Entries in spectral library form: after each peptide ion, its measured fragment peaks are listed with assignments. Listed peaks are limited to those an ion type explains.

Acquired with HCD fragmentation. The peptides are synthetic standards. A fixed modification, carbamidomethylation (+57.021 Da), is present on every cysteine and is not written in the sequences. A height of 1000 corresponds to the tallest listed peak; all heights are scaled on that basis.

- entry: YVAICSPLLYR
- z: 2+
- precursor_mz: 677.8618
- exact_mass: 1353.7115
peak_mz	Int.	Ion
136.075	203	imm Y
157.133	135	internal AI-CO
175.118	54	y1
183.148	57	internal PL-CO
185.127	78	internal AI
211.143	107	internal PL
235.143	604	a2
263.138	517	b2
334.175	676	b3
338.180	42	y2
345.156	49	internal AIC
447.258	88	b4
451.262	34	y3
454.734	60	y7^2
607.292	29	b5
748.432	522	y6
908.464	1000	y7
1021.546	341	y8
1092.584	796	y9
Conf.: near certain

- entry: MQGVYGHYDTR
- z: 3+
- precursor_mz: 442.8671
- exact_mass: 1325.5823
peak_mz	Int.	Ion
110.071	15	imm H
136.076	52	imm Y
232.111	17	a2
243.079	79	b2-NH3
260.106	198	b2
276.166	399	y2
285.155	19	internal QGV
317.127	19	b3
346.161	38	y5^2
374.672	63	y6^2
387.173	13	b7^2
391.192	25	y3
399.187	18	y10^3
399.522	19	y10^3 M+1
437.192	121	prec-NH3^3
456.203	201	y7^2
473.175	11	internal GHYD
505.737	43	y8^2
525.244	13	y9-H2O^2
526.218	20	b9^2
534.248	1000	y9^2
554.256	76	y4
589.272	118	y10-H2O^2
589.766	437	y10-NH3^2
598.277	198	y10^2
691.314	27	y5
748.336	65	y6
911.399	57	y7
Conf.: near certain

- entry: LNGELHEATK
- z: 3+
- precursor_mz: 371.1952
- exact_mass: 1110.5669
peak_mz	Int.	Ion
110.071	260	imm H
129.102	436	y1-H2O
130.086	309	y1-NH3
144.077	93	internal NG-CO
147.113	436	y1
159.076	123	internal GE-CO
172.071	276	internal NG
187.071	160	internal GE
200.139	70	a2
211.107	168	b2-NH3
228.134	129	b2
230.149	82	y2-H2O
248.160	216	y2
251.150	110	internal LH
267.109	149	internal HE
293.152	298	y5^2
301.114	292	internal NGE
319.197	278	y3
338.145	78	internal HEA
349.694	452	y6^2
380.192	116	internal ELH
405.211	172	y7-H2O^2
414.214	77	y7^2
430.229	148	y4-H2O
433.721	107	y8-H2O^2
437.213	75	internal GELH
439.193	74	internal HEAT
442.726	829	y8^2
448.238	512	y4
451.229	66	internal LHEA
490.743	51	y9-H2O^2
491.234	1000	y9-NH3^2
499.748	350	y9^2
567.286	100	y5-H2O
585.298	799	y5
698.382	480	y6
827.423	92	y7
884.447	109	y8
Conf.: near certain